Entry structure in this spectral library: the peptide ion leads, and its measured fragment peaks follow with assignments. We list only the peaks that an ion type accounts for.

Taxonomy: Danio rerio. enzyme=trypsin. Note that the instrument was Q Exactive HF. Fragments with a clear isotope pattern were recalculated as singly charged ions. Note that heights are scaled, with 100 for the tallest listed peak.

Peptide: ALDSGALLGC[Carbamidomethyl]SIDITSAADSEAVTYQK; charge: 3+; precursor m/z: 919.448
201.123	16	internal SI
215.140	12	internal IT
216.099	8	internal SGA
242.150	8	internal GAL
257.161	9	y2-H2O+
258.145	14	y2-NH3+
275.171	15	y2+
292.130	9	internal YQ
300.156	10	b3+
329.183	8	internal SGAL
438.236	30	y3+
444.212	10	b5+
515.250	17	b6+
539.284	100	y4+
628.333	58	b7+
638.346	16	y5+
709.386	54	y6+
723.405	8	b8-H2O+
741.414	46	b8+
838.435	19	y7+
925.459	46	y8+
958.463	13	b10+
1040.491	78	y9+
1045.504	14	b11+
1111.522	60	y10+
1182.559	51	y11+
1251.577	27	y12-H2O+
1269.602	51	y12+
1273.618	55	b13+
1370.636	23	y13+
1386.673	8	b14+
Confidence: 0.99

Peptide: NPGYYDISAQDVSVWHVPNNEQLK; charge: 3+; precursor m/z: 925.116
195.076	6	b2-NH3+
212.104	23	b2+
252.098	5	b3-NH3+
269.124	13	b3+
318.143	5	internal PGY
404.193	8	a4+
415.163	7	b4-NH3+
432.187	6	b4+
578.225	5	b5-NH3+
596.235	9	internal PGYYD
696.330	5	internal PNNEQL
825.399	6	y7-NH3+
842.438	100	y7+
932.461	6	y16++
941.507	16	y8+
1078.561	25	y9+
1171.566	36	y20++
1264.645	26	y10+
1450.748	13	y12+
1664.811	6	y14+
1792.893	5	y15+
1950.964	39	y17+
2064.044	16	y18+
2179.070	22	y19+
2505.189	6	y21+
2659.260	9	y23+
Confidence: 0.99